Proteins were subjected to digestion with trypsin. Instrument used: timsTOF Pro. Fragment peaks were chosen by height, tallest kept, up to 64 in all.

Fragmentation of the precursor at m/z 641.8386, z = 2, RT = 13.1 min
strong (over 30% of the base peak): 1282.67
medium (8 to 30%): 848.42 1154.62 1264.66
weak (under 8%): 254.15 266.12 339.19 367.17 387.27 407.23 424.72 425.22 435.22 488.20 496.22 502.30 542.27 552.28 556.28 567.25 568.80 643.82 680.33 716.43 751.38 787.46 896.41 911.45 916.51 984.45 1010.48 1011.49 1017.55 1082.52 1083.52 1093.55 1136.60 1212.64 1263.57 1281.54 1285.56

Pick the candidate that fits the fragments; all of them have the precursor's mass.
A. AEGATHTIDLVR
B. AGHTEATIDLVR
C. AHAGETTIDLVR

AGHTEATIDLVR, option B.

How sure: 99%
Peak assignments: y(3) 387.27, y(4) 502.30, y(6) 716.43, y(7) 787.46, y(8) 916.51, y(9) 1017.55, y(10) 1154.62, b(3) 266.12, b(4) 367.17, b(5) 496.22, b(6) 567.25, b(9) 896.41, y(10)-H2O 1136.60, y(10)-H2O++ 568.80, precursor 1282.67